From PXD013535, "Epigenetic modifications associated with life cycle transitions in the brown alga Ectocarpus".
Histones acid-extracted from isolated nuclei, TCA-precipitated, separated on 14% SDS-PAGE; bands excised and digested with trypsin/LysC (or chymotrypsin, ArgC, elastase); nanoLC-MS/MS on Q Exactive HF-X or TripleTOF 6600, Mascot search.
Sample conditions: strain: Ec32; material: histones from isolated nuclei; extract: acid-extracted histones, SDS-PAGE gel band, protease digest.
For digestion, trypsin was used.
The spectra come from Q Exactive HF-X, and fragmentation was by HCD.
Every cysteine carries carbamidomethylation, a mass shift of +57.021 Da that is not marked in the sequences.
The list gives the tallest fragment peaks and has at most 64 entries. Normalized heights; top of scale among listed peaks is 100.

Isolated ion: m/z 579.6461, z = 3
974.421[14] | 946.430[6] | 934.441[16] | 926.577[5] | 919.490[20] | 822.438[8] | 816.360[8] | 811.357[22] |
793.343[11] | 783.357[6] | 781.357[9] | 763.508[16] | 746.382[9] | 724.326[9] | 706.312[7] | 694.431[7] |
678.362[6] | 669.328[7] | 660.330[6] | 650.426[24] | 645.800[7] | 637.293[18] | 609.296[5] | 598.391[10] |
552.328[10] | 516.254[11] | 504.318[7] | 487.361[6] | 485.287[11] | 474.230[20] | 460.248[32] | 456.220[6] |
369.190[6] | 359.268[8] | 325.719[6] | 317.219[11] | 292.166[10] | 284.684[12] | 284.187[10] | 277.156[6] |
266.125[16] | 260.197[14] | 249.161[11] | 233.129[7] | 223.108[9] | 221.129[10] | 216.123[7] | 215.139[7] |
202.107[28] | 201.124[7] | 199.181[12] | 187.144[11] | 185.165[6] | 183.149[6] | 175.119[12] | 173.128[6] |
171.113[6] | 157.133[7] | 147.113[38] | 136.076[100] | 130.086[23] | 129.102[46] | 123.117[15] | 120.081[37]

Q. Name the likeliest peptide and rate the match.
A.
  RTESYSSYIYKVLK (very high, 99%)

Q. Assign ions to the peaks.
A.
- 136.076: immonium Y
- 129.102: y1-H2O
- 147.113: y1
- 650.426: y5
- 130.086: y1-NH3
- 811.357: b7
- 474.230: b4
- 637.293: b5
- 763.508: y6
- 260.197: y2
- 974.421: b8
- 793.343: b7-H2O
- 249.161: int YI-CO
- 292.166: int YK
- 724.326: b6
- 359.268: y3
- 504.318: int IYKV
- 706.312: b6-H2O
- 946.430: a8
- 277.156: int YI
- 487.361: y4
- 456.220: b4-H2O
- 369.190: b3-H2O
- 325.719: y5 2+
- 609.296: a5
- 926.577: y7

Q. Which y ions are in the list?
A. y1, y2, y3, y4, y5, y6 and y7.

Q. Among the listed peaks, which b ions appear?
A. b4, b5, b6, b7 and b8.

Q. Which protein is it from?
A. Histone H2B (Esi_0037_0094, D7FWI8), residues 25 to 38.

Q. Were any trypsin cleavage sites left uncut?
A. Count: 2. Location: after R1 and K11.